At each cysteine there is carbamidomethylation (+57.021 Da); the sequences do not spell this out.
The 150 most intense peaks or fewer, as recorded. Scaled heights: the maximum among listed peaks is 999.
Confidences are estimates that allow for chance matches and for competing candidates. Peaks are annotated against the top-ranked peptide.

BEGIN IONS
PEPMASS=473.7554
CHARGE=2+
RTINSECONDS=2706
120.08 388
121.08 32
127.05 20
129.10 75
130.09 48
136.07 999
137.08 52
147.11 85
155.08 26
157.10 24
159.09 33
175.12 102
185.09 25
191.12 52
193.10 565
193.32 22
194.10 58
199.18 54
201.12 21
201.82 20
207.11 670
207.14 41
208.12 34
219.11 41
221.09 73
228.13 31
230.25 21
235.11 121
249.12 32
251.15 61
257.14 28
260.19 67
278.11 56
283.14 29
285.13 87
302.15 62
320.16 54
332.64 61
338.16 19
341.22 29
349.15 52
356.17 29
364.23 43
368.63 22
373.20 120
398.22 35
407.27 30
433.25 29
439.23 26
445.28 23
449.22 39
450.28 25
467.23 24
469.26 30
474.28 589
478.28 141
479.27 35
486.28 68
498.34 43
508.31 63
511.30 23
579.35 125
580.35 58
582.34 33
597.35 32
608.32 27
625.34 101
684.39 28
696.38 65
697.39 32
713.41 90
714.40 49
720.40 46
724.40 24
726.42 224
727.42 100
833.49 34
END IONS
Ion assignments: [(120.08, "immonium F"), (121.08, "immonium F+i"), (129.10, "y1-H2O"), (130.09, "y1-NH3"), (136.07, "immonium Y"), (137.08, "immonium Y+i"), (147.11, "y1"), (191.12, "internal-FA-CO"), (193.10, "a2"), (194.10, "a2+i"), (219.11, "internal-FA"), (221.09, "b2"), (249.12, "internal-TF"), (260.19, "y2"), (302.15, "internal-FAT-H2O"), (320.16, "internal-FAT"), (407.27, "y3"), (467.23, "internal-FATF"), (508.31, "y4"), (579.35, "y5"), (580.35, "y5+i"), (726.42, "y6"), (727.42, "y6+i")]
Likeliest peptide: GYFATFIK (99%)
Modified residues: none; Formula: C48H67N9O11; Calculated monoisotopic mass: 945.4960 Da; Mass error: +0.3 ppm; Intensity explained: 48%; Cleavages seen: 6 of 7; Species: Caenorhabditis elegans; Measured neutral mass: 945.496 Da; Residues the ladder does not order: G1-Y2

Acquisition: Sample source (organism): Caenorhabditis elegans. Digest: trypsin. Acquisition: HCD on Orbitrap Exploris 480.